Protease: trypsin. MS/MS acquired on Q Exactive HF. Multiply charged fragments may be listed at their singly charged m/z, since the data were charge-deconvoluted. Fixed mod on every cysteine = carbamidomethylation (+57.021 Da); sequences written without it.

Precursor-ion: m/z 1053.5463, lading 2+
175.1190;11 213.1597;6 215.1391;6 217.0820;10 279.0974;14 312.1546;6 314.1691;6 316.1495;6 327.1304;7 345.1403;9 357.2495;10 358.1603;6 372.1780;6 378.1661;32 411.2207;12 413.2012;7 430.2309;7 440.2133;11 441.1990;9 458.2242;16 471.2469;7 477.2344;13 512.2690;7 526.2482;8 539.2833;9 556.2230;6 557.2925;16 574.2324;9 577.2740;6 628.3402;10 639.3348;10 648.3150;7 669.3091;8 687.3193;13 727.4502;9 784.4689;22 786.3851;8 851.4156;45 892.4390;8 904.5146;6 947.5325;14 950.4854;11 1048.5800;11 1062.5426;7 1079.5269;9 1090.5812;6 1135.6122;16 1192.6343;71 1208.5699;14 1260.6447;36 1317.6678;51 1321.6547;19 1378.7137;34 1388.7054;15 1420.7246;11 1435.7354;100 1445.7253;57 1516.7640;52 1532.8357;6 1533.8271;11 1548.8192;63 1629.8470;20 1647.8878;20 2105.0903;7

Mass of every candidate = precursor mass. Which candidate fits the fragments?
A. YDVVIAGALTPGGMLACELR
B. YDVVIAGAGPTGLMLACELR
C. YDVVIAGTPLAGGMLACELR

Select B (YDVVIAGAGPTGLMLACELR). The number of matched b and y ions is 12 for A, 14 for B and 11 for C.

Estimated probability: 90%
Peak assignments: y1 175.1190, b2 279.0974, DVV internal 314.1691, b3 378.1661, b4 477.2344, y4 577.2740, y5 648.3150, y7 892.4390, y9 1062.5426, y11 1260.6447, y12 1317.6678, y13 1388.7054, y14 1445.7253, y15 1516.7640, y16 1629.8470
Another precursor seems to contribute: GADTLVLGWGSTYGPITAAVR (2+), giving b4 345.1403, b5 458.2242, b6 557.2925, y7 727.4502, y8 784.4689, y9 947.5325, y10 1048.5800, y11 1135.6122, y12 1192.6343, y13 1378.7137, y14 1435.7354, y15 1548.8192, y16 1647.8878